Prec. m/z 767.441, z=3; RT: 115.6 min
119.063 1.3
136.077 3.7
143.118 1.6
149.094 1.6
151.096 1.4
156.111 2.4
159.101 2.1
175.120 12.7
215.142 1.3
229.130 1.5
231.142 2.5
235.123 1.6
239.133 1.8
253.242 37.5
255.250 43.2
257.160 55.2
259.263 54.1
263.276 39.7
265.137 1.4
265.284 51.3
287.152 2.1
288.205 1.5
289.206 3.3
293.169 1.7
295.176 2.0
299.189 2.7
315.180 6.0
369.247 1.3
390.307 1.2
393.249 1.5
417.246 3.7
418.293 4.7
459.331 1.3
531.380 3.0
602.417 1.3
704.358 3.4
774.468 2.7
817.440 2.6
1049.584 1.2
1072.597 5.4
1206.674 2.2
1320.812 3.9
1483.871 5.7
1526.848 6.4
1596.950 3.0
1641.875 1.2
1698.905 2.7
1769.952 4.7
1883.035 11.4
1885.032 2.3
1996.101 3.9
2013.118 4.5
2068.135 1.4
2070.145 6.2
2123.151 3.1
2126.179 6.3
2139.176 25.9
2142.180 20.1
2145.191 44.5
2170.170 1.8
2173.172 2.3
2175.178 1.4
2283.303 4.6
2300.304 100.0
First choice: (+304.21)-ILAGDK(+304.21)NYITADELR
Reliability: 90%
PTMs: a TMTpro tag on the N-terminus and a TMTpro tag on K6 | Elemental formula: C90[13C]14H172N22[15N]4O31 | Explained intensity: 30% | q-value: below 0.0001 | Order not shown by the fragments: K6-N7, T10-D12
Peak identities: 136.077 -> imm. Y; 175.120 -> y1; 288.205 -> y2; 390.307 -> a1; 417.246 -> y3; 418.293 -> b1; 531.380 -> b2; 602.417 -> b3; 704.358 -> y6; 774.468 -> b5; 817.440 -> y7; 1320.812 -> b7; 1483.871 -> b8; 1526.848 -> y10; 1596.950 -> b9; 1641.875 -> y11; 1698.905 -> y12; 1769.952 -> y13; 1883.035 -> y14; 1996.101 -> b13-NH3; 2013.118 -> b13; 2126.179 -> b14; 2300.304 -> precursor

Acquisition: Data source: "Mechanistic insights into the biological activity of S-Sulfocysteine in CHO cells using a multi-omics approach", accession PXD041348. Species sampled: Cricetulus griseus. Sample conditions: run type: fraction series; strain: CHO-K1 GS; material: cells; extract: tryptic peptides, high pH reversed-phase fraction; fraction: fraction 3. The digestion used trypsin. The experiment used timsTOF Pro as its mass spectrometer.